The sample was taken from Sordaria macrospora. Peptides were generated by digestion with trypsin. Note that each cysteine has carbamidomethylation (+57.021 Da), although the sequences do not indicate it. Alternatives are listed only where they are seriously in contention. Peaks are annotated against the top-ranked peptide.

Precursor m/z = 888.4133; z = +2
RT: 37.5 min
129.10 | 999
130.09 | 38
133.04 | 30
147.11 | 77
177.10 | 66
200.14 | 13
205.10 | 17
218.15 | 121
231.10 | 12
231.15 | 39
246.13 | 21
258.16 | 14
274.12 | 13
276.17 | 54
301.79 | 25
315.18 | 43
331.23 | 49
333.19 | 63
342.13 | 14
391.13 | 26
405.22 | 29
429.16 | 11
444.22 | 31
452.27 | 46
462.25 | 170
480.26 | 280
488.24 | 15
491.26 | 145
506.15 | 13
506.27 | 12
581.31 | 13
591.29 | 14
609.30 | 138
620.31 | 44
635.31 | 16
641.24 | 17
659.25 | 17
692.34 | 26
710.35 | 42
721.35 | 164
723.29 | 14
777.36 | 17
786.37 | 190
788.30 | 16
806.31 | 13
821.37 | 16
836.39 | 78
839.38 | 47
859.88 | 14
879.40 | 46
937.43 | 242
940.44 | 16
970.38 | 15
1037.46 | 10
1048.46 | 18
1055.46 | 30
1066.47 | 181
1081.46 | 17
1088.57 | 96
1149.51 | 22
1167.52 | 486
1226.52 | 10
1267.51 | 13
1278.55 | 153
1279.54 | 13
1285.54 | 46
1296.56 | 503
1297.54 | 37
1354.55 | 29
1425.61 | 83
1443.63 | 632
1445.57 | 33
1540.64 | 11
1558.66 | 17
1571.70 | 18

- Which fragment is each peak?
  [(147.11, "y1 +K"), (218.15, "y2 +A"), (331.23, "y3 +I"), (491.26, "y4 +C"), (620.31, "y5 +E"), (721.35, "y6 +T"), (836.39, "y7 +D"), (937.43, "y8 +T"), (1066.47, "y9 +E"), (1167.52, "y10 +T"), (1296.56, "y11 +E"), (1443.63, "y12 +F"), (786.37, "y13²⁺ +K"), (205.10, "b2 +GF"), (333.19, "b3 +K"), (480.26, "b4 +F"), (609.30, "b5 +E"), (710.35, "b6 +T"), (839.38, "b7 +E"), (940.44, "b8 +T"), (1055.46, "b9 +D"), (1445.57, "b12 +TEC"), (723.29, "b12²⁺"), (1558.66, "b13 +I"), (129.10, "y1-H2O"), (130.09, "y1-NH3"), (200.14, "y2-H2O"), (1048.46, "y9-H2O"), (1149.51, "y10-H2O"), (1278.55, "y11-H2O"), (1279.54, "y11-NH3"), (1425.61, "y12-H2O"), (777.36, "y13-H2O²⁺"), (315.18, "b3-H2O"), (462.25, "b4-H2O"), (591.29, "b5-H2O"), (692.34, "b6-H2O"), (821.37, "b7-H2O"), (1037.46, "b9-H2O"), (177.10, "a2"), (452.27, "a4"), (581.31, "a5"), (879.40, "p-H2O²⁺"), (231.10, "internal ET"), (246.13, "internal CI-CO"), (274.12, "internal CI"), (276.17, "internal FK"), (391.13, "internal TEC"), (506.15, "internal DTEC"), (133.04, "imm(C(cam))")]

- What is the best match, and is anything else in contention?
  GFKFETETDTECIAK - confident, 99%

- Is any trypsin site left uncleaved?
  Missed cleavage count: 1; located after K3.

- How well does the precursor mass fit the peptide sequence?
  The mass error is +2.1 ppm, as the calculated m/z is 888.4115.